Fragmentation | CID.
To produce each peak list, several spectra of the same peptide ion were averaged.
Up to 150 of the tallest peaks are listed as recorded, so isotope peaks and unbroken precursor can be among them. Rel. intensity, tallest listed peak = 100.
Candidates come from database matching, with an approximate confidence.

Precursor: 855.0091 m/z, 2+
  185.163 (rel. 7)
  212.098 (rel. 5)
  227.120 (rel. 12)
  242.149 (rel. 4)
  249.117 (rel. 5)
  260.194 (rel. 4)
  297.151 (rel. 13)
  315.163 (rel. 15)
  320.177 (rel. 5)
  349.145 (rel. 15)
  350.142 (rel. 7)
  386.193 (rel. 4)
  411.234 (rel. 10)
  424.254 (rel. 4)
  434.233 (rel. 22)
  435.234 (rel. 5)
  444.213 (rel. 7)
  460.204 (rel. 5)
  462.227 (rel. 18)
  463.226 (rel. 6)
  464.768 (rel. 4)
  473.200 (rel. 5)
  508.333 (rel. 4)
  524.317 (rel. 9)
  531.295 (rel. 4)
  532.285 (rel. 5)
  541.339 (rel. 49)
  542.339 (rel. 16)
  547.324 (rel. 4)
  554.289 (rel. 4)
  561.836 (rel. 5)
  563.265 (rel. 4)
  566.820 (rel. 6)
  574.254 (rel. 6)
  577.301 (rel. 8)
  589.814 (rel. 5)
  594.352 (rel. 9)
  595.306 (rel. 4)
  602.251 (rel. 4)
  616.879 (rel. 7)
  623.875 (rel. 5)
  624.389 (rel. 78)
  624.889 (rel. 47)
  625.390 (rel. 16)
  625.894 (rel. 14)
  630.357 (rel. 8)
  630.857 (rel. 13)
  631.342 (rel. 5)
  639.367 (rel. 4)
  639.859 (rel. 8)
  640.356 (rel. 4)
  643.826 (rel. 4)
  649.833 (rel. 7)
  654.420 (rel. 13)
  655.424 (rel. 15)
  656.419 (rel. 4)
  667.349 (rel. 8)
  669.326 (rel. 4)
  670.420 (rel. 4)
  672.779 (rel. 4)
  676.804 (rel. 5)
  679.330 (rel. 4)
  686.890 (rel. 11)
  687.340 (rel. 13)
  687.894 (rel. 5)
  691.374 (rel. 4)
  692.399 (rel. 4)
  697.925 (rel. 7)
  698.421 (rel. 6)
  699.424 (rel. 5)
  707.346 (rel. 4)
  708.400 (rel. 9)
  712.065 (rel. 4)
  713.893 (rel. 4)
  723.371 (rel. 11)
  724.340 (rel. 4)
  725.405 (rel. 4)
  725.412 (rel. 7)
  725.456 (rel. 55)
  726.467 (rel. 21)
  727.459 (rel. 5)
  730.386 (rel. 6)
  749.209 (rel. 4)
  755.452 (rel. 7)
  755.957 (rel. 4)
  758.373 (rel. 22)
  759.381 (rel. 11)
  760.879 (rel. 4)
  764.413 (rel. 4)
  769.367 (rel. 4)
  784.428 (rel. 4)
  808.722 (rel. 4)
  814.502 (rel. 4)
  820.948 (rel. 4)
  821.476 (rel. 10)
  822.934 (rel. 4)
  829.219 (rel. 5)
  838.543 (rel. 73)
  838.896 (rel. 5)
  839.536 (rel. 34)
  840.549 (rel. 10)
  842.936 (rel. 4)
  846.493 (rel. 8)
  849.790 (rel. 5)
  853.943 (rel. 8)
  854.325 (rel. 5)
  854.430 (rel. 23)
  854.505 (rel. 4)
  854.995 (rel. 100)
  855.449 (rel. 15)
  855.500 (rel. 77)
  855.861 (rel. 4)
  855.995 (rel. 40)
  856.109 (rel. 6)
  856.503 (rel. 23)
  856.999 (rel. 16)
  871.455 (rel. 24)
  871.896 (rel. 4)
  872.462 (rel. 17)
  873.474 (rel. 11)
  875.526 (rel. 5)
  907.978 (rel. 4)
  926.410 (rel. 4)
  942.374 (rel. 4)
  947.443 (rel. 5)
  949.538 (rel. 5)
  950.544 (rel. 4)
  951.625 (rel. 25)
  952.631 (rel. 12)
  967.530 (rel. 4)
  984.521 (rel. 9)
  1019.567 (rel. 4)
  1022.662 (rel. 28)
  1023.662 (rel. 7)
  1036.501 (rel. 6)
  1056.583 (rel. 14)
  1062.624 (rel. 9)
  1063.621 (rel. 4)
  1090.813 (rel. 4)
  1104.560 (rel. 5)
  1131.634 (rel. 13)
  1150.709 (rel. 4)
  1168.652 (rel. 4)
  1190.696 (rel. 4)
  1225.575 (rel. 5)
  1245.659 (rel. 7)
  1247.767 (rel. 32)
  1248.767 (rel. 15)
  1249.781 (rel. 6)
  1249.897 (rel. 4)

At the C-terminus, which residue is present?
R (arginine).

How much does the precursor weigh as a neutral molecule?
1708.004 Da [(m/z − 1.00728) × 2].

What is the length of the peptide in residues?
Residue count: 17.

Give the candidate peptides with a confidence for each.
LSGGFPQAILALPGLVR, 99%

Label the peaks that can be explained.
* 297.151 = b4-H2O
* 315.163 = b4
* 349.145 = internal SGGF
* 350.142 = internal SGGF isotope
* 434.233 = a5
* 435.234 = a5 isotope
* 444.213 = b5-H2O
* 462.227 = b5
* 463.226 = b5 isotope
* 524.317 = y5-NH3
* 541.339 = y5
* 542.339 = y5 isotope
* 594.352 = internal PQAILA
* 624.389 = y12²⁺
* 624.889 = y12²⁺ isotope
* 625.390 = y12²⁺ 2nd isotope
* 625.894 = y12²⁺ 3rd isotope
* 654.420 = y6
* 669.326 = b7-H2O
* 687.340 = b7
* 697.925 = y13²⁺
* 698.421 = y13²⁺ isotope
* 725.456 = y7
* 726.467 = y7 isotope
* 727.459 = y7 2nd isotope
* 730.386 = a8
* 758.373 = b8
* 759.381 = b8 isotope
* 838.543 = y8
* 839.536 = y8 isotope
* 840.549 = y8 2nd isotope
* 846.493 = parent-NH3²⁺
* 854.995 = parent²⁺
* 855.500 = parent²⁺ isotope
* 855.995 = parent²⁺ 2nd isotope
* 856.503 = parent²⁺ 3rd isotope
* 871.455 = b9
* 872.462 = b9 isotope
* 873.474 = b9 2nd isotope
* 951.625 = y9
* 952.631 = y9 isotope
* 1022.662 = y10
* 1023.662 = y10 isotope
* 1150.709 = y11
* 1168.652 = b12
* 1247.767 = y12
* 1248.767 = y12 isotope
* 1249.781 = y12 2nd isotope

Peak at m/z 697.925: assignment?
What appears at m/z 697.925 is y13²⁺, namely the last 13 residues (FPQAILALPGLVR), charge 2+.

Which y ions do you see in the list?
y5, y6, y7, y8, y9, y10, y11, y12 and y13.

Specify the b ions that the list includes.
b4, b5, b7, b8, b9 and b12.